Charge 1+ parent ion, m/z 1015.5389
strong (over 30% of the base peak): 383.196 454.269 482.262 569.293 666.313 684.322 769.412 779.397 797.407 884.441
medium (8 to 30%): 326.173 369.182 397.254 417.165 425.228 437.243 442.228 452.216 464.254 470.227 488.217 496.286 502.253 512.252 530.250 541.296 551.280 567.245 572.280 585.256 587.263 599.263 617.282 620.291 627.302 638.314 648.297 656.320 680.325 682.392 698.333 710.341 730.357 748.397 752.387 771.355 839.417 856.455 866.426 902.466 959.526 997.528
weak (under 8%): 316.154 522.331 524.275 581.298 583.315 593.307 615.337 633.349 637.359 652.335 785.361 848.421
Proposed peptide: GPIDVSDLSL 0.99
Modified residues: none | Chemical formula: C44H74N10O17 | Theoretical neutral mass: 1014.5233 Da | Matched intensity: 64% | Bonds covered: 6 of 9 | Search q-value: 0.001 | Source protein: Nuclear factor erythroid 2-related factor 2 (NFE2L2, Q16236) | Species: Homo sapiens | Neutral mass: 1014.532 Da
Explained peaks:
- 316.15: int SDL
- 326.17: int PID
- 383.20: b4
- 417.17: int DVSD
- 454.27: a5
- 464.25: b5-H2O
- 482.26: b5
- 541.30: a6
- 551.28: b6-H2O
- 569.29: b6
- 615.34: y6-H2O
- 627.30: int PIDVSD
- 633.35: y6
- 656.32: a7
- 666.31: b7-H2O
- 684.32: b7
- 730.36: y7-H2O
- 769.41: a8
- 779.40: b8-H2O
- 797.41: b8
- 856.46: a9
- 866.43: b9-H2O
- 884.44: b9
- 997.53: p-H2O

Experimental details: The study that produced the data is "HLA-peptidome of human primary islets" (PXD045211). Organism(s): Homo sapiens. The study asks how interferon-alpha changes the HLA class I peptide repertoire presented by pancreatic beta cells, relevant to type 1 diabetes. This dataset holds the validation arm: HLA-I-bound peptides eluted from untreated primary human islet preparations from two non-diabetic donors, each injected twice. Sample details: material: pancreatic islets; clinical group: non-diabetic donor; treatment: none (untreated); extract: HLA class I-bound peptides (W6/32 immunoprecipitation). Proteolytic digestion was not part of the sample preparation. MS instrument: timsTOF SCP.